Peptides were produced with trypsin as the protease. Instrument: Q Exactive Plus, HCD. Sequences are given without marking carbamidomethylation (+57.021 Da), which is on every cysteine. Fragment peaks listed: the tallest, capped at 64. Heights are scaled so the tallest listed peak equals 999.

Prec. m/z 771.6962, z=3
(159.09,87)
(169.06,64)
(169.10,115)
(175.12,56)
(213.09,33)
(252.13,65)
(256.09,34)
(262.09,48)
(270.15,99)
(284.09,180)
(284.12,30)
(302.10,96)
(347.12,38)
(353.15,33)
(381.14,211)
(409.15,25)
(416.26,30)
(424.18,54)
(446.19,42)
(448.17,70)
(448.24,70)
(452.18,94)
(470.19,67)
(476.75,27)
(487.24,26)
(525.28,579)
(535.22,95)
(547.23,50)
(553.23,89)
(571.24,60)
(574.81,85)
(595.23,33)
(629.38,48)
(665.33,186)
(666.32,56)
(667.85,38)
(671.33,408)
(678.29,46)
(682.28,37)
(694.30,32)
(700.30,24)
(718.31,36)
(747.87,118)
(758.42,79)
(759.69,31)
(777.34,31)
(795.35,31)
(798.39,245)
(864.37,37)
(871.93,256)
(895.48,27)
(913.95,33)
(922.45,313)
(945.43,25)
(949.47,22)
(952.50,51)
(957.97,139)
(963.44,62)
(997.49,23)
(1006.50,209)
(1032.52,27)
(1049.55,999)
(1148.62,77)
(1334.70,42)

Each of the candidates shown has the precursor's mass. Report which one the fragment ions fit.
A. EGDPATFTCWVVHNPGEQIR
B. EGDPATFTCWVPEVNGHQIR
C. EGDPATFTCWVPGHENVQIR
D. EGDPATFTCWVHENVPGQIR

C.

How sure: 99%
Assigned peaks:
* 175.12 = y1+
* 416.26 = y3+
* 629.38 = y5+
* 758.42 = y6+
* 895.48 = y7+
* 448.24 = y7++
* 952.50 = y8+
* 476.75 = y8++
* 1049.55 = y9+
* 525.28 = y9++
* 1148.62 = y10+
* 574.81 = y10++
* 1334.70 = y11+
* 667.85 = y11++
* 747.87 = y12++
* 798.39 = y13++
* 871.93 = y14++
* 922.45 = y15++
* 957.97 = y16++
* 1006.50 = y17++
* 671.33 = y17+++
* 302.10 = b3+
* 470.19 = b5+
* 571.24 = b6+
* 718.31 = b7+
* 1032.52 = y9-NH3+
* 913.95 = y15-NH3++
* 997.49 = y17-H2O++
* 169.06 = b2-H2O+
* 284.09 = b3-H2O+
* 381.14 = b4-H2O+
* 452.18 = b5-H2O+
* 553.23 = b6-H2O+
* 700.30 = b7-H2O+
* 169.10 = internal PA
* 213.09 = internal DP
* 252.13 = internal PAT-H2O
* 262.09 = internal TC
* 270.15 = internal PAT
* 284.12 = internal DPA
* 347.12 = internal CW
* 409.15 = internal FTC
* 446.19 = internal CWV
* 448.17 = internal TCW
* 547.23 = internal TCWV
* 595.23 = internal FTCW
* 159.09 = imm W